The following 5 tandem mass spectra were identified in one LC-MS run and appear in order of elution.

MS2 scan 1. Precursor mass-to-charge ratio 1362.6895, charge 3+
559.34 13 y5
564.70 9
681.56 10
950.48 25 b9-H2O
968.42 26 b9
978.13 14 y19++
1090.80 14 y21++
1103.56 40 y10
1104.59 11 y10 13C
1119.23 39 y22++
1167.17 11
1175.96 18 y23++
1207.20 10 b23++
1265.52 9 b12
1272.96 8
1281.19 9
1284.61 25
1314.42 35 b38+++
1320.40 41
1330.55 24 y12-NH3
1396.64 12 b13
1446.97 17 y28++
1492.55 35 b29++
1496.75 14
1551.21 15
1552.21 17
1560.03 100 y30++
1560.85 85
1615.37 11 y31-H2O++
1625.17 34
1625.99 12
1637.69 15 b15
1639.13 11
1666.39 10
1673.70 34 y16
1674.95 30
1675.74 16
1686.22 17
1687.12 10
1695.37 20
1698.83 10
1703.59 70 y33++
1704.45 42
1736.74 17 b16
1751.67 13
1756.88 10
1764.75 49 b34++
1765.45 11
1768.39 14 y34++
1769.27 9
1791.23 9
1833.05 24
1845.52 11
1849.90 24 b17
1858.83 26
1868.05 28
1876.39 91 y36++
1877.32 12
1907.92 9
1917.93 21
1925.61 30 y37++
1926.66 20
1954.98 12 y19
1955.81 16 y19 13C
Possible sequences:
1. VHVSEEGTEPEAMLQVLGPKPALPAGTEDTAKEDAANRK (prob. 0.90)
Mods: none
Elemental formula: C174H285N49O62S
Precursor error: +2.2 ppm
Bonds covered: 17 of 38
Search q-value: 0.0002
Protein: Gelsolin (GSN, P06396)

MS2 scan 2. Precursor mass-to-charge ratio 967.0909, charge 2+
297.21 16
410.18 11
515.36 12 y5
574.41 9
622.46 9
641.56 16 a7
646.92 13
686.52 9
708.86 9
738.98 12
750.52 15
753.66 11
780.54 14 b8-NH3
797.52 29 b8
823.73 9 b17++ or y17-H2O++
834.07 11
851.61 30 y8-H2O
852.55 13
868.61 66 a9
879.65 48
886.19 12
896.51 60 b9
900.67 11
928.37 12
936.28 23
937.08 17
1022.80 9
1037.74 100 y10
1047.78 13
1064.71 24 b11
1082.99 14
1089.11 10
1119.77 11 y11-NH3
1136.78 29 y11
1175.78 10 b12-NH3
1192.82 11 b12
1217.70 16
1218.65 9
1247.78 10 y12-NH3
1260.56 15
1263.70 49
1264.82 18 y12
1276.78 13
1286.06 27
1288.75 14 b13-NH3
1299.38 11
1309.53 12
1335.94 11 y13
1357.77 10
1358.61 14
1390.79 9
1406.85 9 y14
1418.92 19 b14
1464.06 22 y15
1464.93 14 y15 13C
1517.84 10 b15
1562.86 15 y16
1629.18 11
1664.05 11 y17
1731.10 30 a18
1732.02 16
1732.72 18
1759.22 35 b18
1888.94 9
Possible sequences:
1. RLTVGAAQVPAQLLVGALR (prob. 0.99)
Mods: none
Elemental formula: C86H153N27O23
Precursor error: +2.1 ppm
Bonds covered: 13 of 18
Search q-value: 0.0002
Protein: Monocyte differentiation antigen CD14 (CD14, P08571)

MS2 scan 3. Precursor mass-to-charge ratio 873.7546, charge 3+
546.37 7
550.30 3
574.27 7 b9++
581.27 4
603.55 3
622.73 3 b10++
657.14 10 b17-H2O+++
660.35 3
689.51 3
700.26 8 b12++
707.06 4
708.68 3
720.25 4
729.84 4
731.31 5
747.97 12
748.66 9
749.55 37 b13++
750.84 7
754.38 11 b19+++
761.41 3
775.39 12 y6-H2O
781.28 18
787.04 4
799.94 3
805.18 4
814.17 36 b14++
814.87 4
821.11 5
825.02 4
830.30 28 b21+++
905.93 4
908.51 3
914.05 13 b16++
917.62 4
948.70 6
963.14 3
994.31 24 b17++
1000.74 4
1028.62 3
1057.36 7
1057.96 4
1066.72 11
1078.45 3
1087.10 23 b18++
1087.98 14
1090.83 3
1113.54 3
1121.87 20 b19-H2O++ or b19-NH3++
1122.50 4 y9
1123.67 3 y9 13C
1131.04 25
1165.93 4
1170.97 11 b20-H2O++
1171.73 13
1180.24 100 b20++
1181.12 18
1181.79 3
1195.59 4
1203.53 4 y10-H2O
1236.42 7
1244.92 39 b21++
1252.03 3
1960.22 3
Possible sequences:
1. ERRLDYQEGPPGVEISC(cam)WSVEL (prob. 0.90)
Mods: carbamidomethylation on C17
Elemental formula: C114H175N31O38S
Precursor error: -0.6 ppm
Bonds covered: 11 of 21
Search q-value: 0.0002
Protein: Inter-alpha-trypsin inhibitor heavy chain H4 (ITIH4, Q14624)

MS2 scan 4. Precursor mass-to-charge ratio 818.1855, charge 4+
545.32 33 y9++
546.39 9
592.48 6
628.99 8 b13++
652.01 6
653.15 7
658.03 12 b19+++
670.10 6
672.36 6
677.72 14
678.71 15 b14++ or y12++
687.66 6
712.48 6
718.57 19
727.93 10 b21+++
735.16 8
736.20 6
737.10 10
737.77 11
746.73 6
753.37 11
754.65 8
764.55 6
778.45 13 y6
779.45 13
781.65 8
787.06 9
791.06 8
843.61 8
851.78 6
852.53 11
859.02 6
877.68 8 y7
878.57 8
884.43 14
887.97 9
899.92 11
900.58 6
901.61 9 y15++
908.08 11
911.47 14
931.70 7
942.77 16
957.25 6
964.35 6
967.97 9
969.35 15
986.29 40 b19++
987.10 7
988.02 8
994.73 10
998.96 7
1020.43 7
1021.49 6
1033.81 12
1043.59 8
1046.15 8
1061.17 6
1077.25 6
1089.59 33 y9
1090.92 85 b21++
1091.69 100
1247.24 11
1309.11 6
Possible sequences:
1. ATWSGAVLAGRDAVLRC(cam)EGPIPDVTFELLR (prob. 0.90)
Mods: carbamidomethylation on C17
Elemental formula: C145H233N41O43S
Precursor error: +3.1 ppm
Bonds covered: 6 of 29
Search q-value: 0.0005
Protein: Alpha-1B-glycoprotein (A1BG, P04217)

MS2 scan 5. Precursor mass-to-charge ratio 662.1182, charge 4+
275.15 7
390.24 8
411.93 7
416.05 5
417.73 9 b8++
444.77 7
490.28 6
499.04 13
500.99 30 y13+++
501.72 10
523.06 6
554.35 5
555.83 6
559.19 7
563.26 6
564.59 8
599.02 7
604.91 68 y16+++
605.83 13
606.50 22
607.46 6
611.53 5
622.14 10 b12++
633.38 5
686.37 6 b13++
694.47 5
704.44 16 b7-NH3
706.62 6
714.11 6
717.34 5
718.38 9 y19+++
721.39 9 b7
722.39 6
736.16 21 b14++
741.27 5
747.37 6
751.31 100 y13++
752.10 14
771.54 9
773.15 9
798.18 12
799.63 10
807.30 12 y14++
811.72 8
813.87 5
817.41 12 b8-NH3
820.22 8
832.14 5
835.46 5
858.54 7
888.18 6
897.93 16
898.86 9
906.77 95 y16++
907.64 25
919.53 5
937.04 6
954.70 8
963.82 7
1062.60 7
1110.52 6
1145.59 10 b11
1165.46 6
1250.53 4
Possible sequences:
1. TSSFALNLPTLPEVKFPEVDVLTK (prob. 0.90)
Mods: none
Elemental formula: C123H197N27O37
Precursor error: +2.8 ppm
Bonds covered: 8 of 23
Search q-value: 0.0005
Protein: Apolipoprotein B-100 (APOB, P04114)

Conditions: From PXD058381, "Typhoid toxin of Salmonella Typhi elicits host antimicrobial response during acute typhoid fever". The biological source of the sample is Homo sapiens. Conditions of this sample: material: blood plasma, immunodepleted of 14 abundant proteins. The digest was prepared with trypsin. Fragment spectra were generated by CID and measured on LTQ Orbitrap Elite. MS2 resolution: low (0.5 m/z tolerance).